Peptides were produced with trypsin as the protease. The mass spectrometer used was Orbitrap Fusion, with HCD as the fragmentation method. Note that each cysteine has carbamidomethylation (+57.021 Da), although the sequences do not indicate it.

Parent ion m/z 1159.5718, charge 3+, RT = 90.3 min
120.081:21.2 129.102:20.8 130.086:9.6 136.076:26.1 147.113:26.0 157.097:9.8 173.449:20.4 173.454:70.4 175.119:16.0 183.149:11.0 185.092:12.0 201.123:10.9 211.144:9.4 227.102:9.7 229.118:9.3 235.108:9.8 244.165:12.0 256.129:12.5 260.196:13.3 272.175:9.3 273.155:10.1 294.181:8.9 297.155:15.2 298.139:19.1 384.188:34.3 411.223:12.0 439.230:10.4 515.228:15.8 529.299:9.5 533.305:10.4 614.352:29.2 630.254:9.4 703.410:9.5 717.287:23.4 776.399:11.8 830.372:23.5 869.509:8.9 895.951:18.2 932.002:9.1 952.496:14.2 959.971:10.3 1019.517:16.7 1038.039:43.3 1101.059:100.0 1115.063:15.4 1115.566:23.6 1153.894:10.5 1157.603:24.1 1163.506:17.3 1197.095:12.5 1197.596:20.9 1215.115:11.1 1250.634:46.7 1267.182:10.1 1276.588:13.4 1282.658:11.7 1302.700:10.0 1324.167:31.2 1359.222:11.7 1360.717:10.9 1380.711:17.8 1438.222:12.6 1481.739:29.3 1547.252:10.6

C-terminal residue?
K, that is, lysine.

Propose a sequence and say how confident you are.
SPAQMSDLFADIPEAISNTQEIVDKCNLEIK
Certainty: high, 99%

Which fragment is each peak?
ion	m/z
Imm-F	120.081
y1-H2O+	129.102
y1-NH3+	130.086
y1+	147.113
a2+	157.097
int. IP-CO	183.149
b2+	185.092
int. IS	201.123
int. IP	211.144
int. PE	227.102
int. DL	229.118
b3+	256.129
y2+	260.196
int. PAQ	297.155
int. PEA	298.139
b4+	384.188
int. IPEA	411.223
b5+	515.228
int. PAQMSD	630.254
b7+	717.287
y6+	776.399
b8+	830.372
y15++	895.951
y16++	952.496
y8+	1019.517
y19++	1101.059
precursor-NH3+++	1153.894
y20++	1157.603
b11+	1163.506
y21++	1215.115
y22++	1250.634
b12+	1276.588
y23++	1324.167
y11+	1360.717
y24++	1380.711
y25++	1438.222
y26++	1481.739
y27++	1547.252

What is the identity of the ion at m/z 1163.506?
At m/z 1163.506: b11+, corresponding to the first 11 residues (SPAQMSDLFAD), charge 1+.

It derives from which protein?
DNA polymerase III subunit alpha (dnaE, A0AA86AMB4, Sulfurospirillum multivorans), residues 256 to 286.

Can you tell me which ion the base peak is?
Assignment for m/z 1101.059: y19++, i.e. the last 19 residues (PEAISNTQEIVDKCNLEIK), charge 2+.

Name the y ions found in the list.
y1, y2, y6, y8, y11, y15, y16, y19, y20, y21, y22, y23, y24, y25, y26 and y27.